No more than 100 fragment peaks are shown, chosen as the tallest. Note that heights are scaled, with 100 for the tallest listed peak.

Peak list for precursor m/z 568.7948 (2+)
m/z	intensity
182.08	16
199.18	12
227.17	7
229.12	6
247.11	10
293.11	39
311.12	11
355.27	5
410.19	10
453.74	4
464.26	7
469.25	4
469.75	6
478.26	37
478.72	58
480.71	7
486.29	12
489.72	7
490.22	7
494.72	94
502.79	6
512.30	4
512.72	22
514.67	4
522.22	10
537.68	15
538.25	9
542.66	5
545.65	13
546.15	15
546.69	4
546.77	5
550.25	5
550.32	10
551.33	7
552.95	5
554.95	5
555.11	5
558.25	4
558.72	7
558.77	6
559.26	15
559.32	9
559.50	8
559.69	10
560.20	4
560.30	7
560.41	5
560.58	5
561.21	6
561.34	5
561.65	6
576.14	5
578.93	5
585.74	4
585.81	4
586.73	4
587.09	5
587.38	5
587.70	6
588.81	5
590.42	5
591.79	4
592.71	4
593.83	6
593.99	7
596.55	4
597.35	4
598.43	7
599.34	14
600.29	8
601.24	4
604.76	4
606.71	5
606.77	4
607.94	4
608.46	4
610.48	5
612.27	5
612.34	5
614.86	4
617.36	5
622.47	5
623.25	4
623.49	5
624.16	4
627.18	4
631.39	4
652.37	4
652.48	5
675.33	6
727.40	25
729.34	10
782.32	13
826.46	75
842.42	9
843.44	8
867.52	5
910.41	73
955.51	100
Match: LIKEDQVEY 99%
Modified residues: none
Chemical formula: C51H81N11O18
Theoretical neutral mass: 1135.5761 Da
Precursor error: -0.9 ppm
Backbone bonds with an ion: 6 of 8
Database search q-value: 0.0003
Protein: Dedicator of cytokinesis protein 11 (DOCK11, Q5JSL3)
Position in protein: 2004-2012
Species: Homo sapiens
Marked peaks: 182.08 y1, 311.12 y2, 410.19 y3, 538.25 y4, 782.32 y6, 910.41 y7, 227.17 b2, 355.27 b3, 599.34 b5, 727.40 b6, 826.46 b7, 955.51 b8, 478.26 b8^2+, 293.11 y2-H2O, 469.25 b8-H2O^2+, 469.75 b8-NH3^2+, 199.18 a2, 229.12 internal-VE

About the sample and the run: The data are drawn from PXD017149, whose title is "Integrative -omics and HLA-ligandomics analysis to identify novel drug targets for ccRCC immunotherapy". Source species: Homo sapiens. Experimental condition: material: tumor tissue; clinical group: clear cell renal cell carcinoma; extract: HLA class I peptides (W6/32 immunoprecipitation). No digest: the peptides were measured without adding a protease. Instrument = LTQ Orbitrap; fragmentation = CID.